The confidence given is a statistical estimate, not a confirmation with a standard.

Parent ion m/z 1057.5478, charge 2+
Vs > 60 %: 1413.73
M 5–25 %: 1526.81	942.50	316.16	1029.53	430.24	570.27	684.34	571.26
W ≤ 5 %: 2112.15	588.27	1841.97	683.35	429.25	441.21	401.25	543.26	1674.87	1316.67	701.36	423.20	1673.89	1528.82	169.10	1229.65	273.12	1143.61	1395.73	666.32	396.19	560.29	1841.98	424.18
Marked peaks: nothing assigned
Candidates, best first: no confident match
Precursor neutral mass: 2113.081 Da

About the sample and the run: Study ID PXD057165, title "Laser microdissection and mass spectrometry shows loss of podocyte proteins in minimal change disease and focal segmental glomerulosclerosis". The origin of the sample is Homo sapiens. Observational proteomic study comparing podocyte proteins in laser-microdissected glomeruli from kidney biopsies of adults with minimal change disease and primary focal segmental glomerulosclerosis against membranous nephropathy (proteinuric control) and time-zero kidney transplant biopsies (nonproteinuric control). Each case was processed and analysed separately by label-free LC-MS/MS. Conditions of this sample: material: kidney glomeruli (laser-microdissected, FFPE biopsy); clinical group: control (time zero kidney transplant). Proteolytic enzyme: trypsin. Measurements were performed with Q Exactive as the instrument.